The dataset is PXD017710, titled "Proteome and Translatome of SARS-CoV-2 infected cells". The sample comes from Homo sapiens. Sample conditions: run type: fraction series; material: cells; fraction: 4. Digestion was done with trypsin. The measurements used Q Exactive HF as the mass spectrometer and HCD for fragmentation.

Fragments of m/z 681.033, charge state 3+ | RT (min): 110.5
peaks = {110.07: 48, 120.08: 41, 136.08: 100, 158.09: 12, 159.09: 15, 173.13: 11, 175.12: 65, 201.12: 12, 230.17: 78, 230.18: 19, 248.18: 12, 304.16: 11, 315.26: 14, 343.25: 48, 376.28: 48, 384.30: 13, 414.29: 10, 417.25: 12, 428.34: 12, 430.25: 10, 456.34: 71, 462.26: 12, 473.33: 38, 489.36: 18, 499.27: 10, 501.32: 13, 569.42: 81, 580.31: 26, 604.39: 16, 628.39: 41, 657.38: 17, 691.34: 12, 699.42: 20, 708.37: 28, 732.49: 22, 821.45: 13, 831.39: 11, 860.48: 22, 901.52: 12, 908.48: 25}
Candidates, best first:
- (tmt)-LILYNDGDSLQYIER 99%
PTMs: a TMT 6/10/11-plex tag on the N-terminus | Elemental formula: C89[13C]4H146N21[15N]O29 | Matched intensity: 59% | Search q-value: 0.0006 | Source protein: Serine/threonine-protein kinase PLK1 (PLK1, P53350) | Organism: Homo sapiens
Interpreted peaks: 136.08 Y immonium | 569.42 b3 | 230.17 cleaved tag | 456.34 b2 | 175.12 y1 | 343.25 b1 | 708.37 y5 | 580.31 y4 | 908.48 y7 | 732.49 b4 | 315.26 a1 | 821.45 y6 | 158.09 y1-NH3 | 201.12 SL internal | 417.25 y3 | 691.34 y5-NH3 | 428.34 a2 | 304.16 y2 | 173.13 SL-CO internal